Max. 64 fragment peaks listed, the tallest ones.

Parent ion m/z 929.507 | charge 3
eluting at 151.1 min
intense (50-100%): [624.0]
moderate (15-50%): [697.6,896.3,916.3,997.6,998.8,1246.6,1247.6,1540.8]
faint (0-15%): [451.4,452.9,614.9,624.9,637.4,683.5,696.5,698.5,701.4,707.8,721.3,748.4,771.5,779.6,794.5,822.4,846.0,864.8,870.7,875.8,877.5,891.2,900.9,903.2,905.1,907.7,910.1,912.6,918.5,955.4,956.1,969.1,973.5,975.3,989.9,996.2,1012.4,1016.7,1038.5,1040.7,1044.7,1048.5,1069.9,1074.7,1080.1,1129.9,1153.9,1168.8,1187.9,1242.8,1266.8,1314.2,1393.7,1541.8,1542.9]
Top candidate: (tmtpro)-ILPQFLDDFFPPQDIMNK(tmtpro) [probable, 90%]
Modified residues: a TMTpro tag on the N-terminus and a TMTpro tag on K18; Intensity explained: 34%; Cleavages seen: 5 of 17; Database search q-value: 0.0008; From protein: Huntingtin (HTT, P42858); Residues: 2979-2996; Neutral mass: 2785.499 Da; Order not shown by the fragments: I1-P3, Q4-L6, D7-D14, M16-N17
Assignments: y_1 at 451.4; y_8^2 or b_8^2 at 624.0; y_3 at 696.5; y_9^2 or b_9^2 at 697.6; b_14^2 at 989.9; b_6 at 1016.7; y_15^2 at 1080.1; b_17^2 at 1168.8; y_8 or b_8 at 1246.6; y_9 or b_9 at 1393.7; y_10 or b_10 at 1540.8

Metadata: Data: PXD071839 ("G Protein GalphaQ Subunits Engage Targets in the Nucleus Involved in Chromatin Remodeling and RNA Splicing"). The sample material stems from Homo sapiens. Sample details: strain: HEK293A; material: cells; extract: streptavidin pulldown of biotinylated proteins; multiplexed conditions: Galphaq(Q209L)-TurboID, Galphaq(wild type)-TurboID, TurboID-CaaX control. The peptides come from proteins digested with trypsin. Spectra were recorded on Orbitrap Fusion using CID fragmentation. The fragment scans are low resolution (about ±0.5 m/z).